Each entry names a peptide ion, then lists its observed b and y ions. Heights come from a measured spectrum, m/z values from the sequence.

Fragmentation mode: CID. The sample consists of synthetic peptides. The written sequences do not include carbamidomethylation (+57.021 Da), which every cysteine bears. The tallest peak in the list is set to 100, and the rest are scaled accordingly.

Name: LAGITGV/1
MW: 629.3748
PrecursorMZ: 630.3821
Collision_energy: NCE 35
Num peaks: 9
185.1284 6 b2
242.1499 41 b3
276.1554 30 y3
355.2340 96 b4
389.2395 9 y4
446.2609 34 y5
456.2816 100 b5
513.3031 94 b6
517.2980 8 y6

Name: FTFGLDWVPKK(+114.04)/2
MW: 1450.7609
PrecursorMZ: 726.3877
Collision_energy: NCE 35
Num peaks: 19
261.1557 7 y1
389.2507 5 y2
396.1918 1 b3
453.2133 2 b4
486.3035 100 y3
566.2973 5 b5
585.3719 26 y4
596.3135 2 b10++
602.3297 20 y9++
652.8535 3 y10++
681.3243 14 b6
771.4512 22 y5
867.4036 8 b7
886.4781 27 y6
966.4720 31 b8
999.5622 4 y7
1056.5836 8 y8
1191.6198 2 b10
1203.6521 4 y9

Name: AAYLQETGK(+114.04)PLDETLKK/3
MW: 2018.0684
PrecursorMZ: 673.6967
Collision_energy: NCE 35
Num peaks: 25
306.1448 17 b3
388.2918 1 y3
419.2289 7 b4
472.2766 20 y8++
489.3395 2 y4
538.7722 2 b9++
547.2875 5 b5
587.2986 1 b10++
593.3455 4 y9++
618.3821 8 y5
621.8563 18 y10++
643.8406 3 b11++
701.3541 2 b12++
733.4091 4 y6
736.9014 34 y12++
777.3777 3 b7
800.9307 100 y13++
816.3992 1 b14++
834.3992 1 b8
846.4931 2 y7
857.4727 56 y14++
939.0044 49 y15++
943.5459 19 y8
974.5229 4 y16++
1076.5371 5 b9

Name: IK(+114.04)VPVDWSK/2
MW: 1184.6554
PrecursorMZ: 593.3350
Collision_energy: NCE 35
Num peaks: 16
234.1448 3 y2
356.2292 20 b2
420.2242 18 y3
455.2976 48 b3
520.2822 2 b8++
535.2511 7 y4
536.7929 21 y8++
552.3504 2 b4
634.3195 1 y5
651.4188 3 b5
731.3723 100 y6
766.4457 11 b6
830.4407 91 y7
952.5251 5 b7
1039.5571 3 b8
1072.5786 1 y8